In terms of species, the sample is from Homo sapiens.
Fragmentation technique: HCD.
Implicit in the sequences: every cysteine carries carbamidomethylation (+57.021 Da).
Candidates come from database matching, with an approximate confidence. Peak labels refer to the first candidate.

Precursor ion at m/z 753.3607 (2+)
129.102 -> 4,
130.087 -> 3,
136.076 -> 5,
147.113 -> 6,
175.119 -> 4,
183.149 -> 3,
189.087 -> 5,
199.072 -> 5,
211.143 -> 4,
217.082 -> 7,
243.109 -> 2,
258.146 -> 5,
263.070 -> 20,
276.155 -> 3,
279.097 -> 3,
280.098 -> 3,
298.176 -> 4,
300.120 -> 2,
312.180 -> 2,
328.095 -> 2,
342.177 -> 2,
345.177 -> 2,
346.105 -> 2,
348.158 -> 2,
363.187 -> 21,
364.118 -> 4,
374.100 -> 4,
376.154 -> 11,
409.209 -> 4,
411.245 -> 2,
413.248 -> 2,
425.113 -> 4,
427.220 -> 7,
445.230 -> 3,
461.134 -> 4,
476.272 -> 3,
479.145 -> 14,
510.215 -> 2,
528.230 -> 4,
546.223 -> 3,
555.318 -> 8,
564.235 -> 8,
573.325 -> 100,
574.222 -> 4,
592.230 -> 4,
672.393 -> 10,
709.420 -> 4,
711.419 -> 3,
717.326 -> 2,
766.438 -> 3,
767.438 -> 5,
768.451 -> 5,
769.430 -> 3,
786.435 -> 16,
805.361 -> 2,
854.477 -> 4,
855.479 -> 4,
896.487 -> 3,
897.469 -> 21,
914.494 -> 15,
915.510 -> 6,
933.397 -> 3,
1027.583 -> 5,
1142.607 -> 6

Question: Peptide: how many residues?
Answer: 13 residues in total.

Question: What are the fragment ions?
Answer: 147.113 (y1); 276.155 (y2); 363.187 (y3); 476.272 (y4); 573.325 (y5); 672.393 (y6); 786.435 (y7); 914.494 (y8); 1027.583 (y9); 1142.607 (y10); 217.082 (b2); 364.118 (b3); 479.145 (b4); 592.230 (b5); 933.397 (b8); 129.102 (y1-H2O); 130.087 (y1-NH3); 258.146 (y2-H2O); 345.177 (y3-H2O); 555.318 (y5-H2O); 896.487 (y8-H2O); 897.469 (y8-NH3); 199.072 (b2-H2O); 300.120 (b3-CH4SO); 346.105 (b3-H2O); 461.134 (b4-H2O); 528.230 (b5-CH4SO); 574.222 (b5-H2O); 189.087 (a2); 564.235 (a5); 183.149 (internal PL-CO); 211.143 (internal PL); 243.109 (internal QN); 263.070 (internal M[Oxidation]D); 298.176 (internal PLS); 342.177 (internal QNV); 376.154 (internal M[Oxidation]DI); 427.220 (internal PLSE)

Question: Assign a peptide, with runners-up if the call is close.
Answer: {"SEM[Oxidation]DIQNVPLSEK": "confident"}

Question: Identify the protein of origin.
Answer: Protein Mis18-beta (OIP5, O43482), residues 183 to 195.

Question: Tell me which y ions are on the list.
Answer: y1, y2, y3, y4, y5, y6, y7, y8, y9 and y10.

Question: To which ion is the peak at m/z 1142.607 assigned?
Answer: At m/z 1142.607 the ion is y10, which denotes the last 10 residues (DIQNVPLSEK), charge 1+.

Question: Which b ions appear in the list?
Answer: b2, b3, b4, b5 and b8.